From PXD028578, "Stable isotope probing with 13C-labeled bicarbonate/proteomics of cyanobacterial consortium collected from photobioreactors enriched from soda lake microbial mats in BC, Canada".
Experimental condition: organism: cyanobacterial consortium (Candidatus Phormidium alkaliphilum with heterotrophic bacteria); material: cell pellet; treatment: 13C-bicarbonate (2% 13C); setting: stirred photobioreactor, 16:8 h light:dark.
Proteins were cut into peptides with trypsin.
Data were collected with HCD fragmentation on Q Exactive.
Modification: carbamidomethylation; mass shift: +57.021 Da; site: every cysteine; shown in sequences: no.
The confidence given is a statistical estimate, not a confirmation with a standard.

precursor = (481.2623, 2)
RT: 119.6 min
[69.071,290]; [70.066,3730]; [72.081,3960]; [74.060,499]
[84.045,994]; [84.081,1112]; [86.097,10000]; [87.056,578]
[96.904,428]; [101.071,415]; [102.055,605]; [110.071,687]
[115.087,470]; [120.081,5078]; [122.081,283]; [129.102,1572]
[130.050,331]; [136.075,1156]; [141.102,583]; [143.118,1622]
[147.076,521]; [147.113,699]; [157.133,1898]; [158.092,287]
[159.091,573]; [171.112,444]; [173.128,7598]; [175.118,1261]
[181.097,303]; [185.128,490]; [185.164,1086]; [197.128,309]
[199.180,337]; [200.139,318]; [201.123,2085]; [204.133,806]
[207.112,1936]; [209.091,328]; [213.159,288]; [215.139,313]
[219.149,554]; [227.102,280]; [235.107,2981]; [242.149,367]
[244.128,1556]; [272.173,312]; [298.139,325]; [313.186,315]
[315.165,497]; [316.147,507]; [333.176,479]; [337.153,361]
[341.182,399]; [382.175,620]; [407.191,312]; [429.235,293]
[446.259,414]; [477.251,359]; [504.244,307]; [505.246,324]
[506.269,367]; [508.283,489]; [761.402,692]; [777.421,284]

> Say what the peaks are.
ion	m/z
immonium L/I	86.097
a2	173.128
b2	201.123
y1-H2O	129.102
immonium K-NH3	84.081
immonium E-H2O	84.045
y2	204.133
y1	147.113
y7	761.402
immonium E	102.055
y3-NH3	316.147
y3-H2O	315.165
y3	333.176
y4	446.259
y4-NH3	429.235

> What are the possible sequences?
SLSDIIEGK - very high

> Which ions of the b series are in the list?
b2.

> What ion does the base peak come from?
m/z 86.097 = immonium L/I; the immonium ion of leucine or isoleucine.